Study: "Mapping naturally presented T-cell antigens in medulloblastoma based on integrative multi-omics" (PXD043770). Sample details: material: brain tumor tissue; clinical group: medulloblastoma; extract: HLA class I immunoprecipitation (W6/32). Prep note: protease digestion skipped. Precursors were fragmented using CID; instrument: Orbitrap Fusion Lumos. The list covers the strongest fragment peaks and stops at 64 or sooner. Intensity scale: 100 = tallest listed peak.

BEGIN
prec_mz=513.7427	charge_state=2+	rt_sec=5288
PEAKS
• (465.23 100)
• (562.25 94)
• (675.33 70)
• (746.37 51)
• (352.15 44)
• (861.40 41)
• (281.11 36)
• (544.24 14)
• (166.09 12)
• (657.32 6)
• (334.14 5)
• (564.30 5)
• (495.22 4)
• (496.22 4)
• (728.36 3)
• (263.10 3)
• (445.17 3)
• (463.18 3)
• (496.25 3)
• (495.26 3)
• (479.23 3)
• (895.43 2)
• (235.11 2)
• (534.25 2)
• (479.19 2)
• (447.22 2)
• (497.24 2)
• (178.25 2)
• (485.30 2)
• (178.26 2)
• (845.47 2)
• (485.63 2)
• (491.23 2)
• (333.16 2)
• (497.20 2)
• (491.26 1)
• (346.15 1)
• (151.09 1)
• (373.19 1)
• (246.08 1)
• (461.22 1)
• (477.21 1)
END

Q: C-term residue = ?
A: F, that is, phenylalanine.

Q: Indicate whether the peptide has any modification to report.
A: No reportable modification.

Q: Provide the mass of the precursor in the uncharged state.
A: Multiplying (m/z − 1.00728) by 2 gives a neutral mass of 1025.471 Da.

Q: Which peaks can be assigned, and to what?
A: 166.09 (y1 +F), 281.11 (y2 +D), 352.15 (y3 +A), 465.23 (y4 +L), 564.30 (y5 +V), 463.18 (b4), 562.25 (b5 +V), 675.33 (b6 +L), 746.37 (b7 +A), 861.40 (b8 +D), 263.10 (y2-H2O), 334.14 (y3-H2O), 447.22 (y4-H2O), 445.17 (b4-H2O), 544.24 (b5-H2O), 657.32 (b6-H2O), 728.36 (b7-H2O), 534.25 (a5)

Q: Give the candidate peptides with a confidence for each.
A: EFDAVLADF, 99%

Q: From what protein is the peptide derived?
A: Regulator of cell cycle RGCC (RGCC, Q9H4X1), residues 34 to 42.

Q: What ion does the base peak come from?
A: The ion y4 accounts for m/z 465.23: the last 4 residues (LADF), charge 1+.

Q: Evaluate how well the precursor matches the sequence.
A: The computed m/z is 513.7426; the error is therefore +0.3 ppm.